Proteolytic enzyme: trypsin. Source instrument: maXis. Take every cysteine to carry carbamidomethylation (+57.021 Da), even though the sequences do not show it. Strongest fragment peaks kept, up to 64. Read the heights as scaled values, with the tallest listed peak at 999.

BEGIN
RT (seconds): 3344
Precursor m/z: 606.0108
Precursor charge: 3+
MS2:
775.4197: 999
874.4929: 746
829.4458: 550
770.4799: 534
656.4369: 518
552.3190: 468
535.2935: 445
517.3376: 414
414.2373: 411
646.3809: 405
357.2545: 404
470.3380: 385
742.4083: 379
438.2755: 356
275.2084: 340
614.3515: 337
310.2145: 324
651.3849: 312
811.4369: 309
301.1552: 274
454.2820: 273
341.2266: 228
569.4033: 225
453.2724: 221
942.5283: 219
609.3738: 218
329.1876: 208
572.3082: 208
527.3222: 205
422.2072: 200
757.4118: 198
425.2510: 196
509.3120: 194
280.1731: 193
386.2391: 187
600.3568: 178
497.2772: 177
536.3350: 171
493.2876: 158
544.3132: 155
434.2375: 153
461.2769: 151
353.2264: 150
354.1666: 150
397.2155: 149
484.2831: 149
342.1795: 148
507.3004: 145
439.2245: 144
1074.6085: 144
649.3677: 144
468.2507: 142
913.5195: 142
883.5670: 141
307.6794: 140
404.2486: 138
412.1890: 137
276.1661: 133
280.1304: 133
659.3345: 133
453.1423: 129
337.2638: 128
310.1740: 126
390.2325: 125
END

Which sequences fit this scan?
GIDKTVQSLVEELEKK
Estimated probability: 99%

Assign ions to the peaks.
275.2084 → y2+
307.6794 → b6++
386.2391 → y3-H2O+
397.2155 → b4-NH3+
404.2486 → y3+
414.2373 → b4+
497.2772 → b5-H2O+
517.3376 → y4+
614.3515 → b6+
646.3809 → y5+
742.4083 → b7+
757.4118 → y6-H2O+
775.4197 → y6+
811.4369 → b8-H2O+
829.4458 → b8+
874.4929 → y7+
942.5283 → b9+
1074.6085 → y9+

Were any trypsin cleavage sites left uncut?
No cut occurred after K4 and K15, so the count is 2.